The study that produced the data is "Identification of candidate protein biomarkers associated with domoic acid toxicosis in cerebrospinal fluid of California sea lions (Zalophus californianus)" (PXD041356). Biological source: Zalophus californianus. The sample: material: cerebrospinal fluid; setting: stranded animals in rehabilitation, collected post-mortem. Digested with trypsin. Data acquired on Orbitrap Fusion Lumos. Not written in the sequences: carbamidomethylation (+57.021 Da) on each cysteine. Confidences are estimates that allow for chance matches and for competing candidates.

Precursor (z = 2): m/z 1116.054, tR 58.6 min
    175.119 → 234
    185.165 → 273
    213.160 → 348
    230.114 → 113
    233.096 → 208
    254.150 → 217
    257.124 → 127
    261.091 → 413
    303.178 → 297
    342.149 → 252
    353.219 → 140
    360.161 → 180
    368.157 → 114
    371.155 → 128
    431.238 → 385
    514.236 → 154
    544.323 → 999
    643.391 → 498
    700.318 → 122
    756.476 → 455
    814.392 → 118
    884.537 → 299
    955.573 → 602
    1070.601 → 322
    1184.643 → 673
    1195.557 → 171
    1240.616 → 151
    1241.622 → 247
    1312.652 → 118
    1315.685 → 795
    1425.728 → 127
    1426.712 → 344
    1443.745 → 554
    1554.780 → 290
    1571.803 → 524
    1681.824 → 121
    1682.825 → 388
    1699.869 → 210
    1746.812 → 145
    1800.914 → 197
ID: EMVATQQQMNDAQLVLQQR
Conf.: 0.99
Cleavages seen: 17 of 18 | From protein: NADH dehydrogenase [ubiquinone] 1 beta subcomplex subunit 7 (NDUFB7, A0A6J2C7Y2) | Residues: 38-56 | Residues the ladder does not order: E1-M2
Annotated peaks:
175.119  y1
185.165  internal LV-CO
213.160  internal LV
230.114  internal TQ
233.096  a2
257.124  internal QQ
261.091  b2
303.178  y2
342.149  b3-H2O
360.161  b3
431.238  y3
514.236  b5-H2O
544.323  y4
643.391  y5
756.476  y6
884.537  y7
955.573  y8
1070.601  y9
1184.643  y10
1315.685  y11
1425.728  y12-H2O
1426.712  y12-NH3
1443.745  y12
1554.780  y13-NH3
1571.803  y13
1682.825  y14-NH3
1699.869  y14
1800.914  y15